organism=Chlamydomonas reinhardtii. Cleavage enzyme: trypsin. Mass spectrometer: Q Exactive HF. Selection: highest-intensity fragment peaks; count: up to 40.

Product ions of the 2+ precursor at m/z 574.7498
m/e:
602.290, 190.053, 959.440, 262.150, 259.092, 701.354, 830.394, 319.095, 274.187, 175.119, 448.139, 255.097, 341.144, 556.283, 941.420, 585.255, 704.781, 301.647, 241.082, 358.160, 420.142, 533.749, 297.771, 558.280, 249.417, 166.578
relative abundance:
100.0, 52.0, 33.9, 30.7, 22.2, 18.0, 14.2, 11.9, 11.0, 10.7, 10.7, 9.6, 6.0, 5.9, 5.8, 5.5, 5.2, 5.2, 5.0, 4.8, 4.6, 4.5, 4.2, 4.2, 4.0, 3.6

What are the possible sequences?
(ac)-M(ox)EEVPQDSR, probability 0.99

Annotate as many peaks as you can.
ion	m/z
y1	175.12
b1	190.05
int EE-H2O	241.08
b2-CH4SO	255.10
int EE	259.09
y2	262.15
y5(2+)	301.65
b2	319.10
int PQD	341.14
int EEV	358.16
a3	420.14
b3	448.14
y5-NH3	585.26
y5	602.29
y6	701.35
y7	830.39
y8-H2O	941.42
y8	959.44

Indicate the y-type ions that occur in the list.
y1, y2, y5, y6, y7 and y8.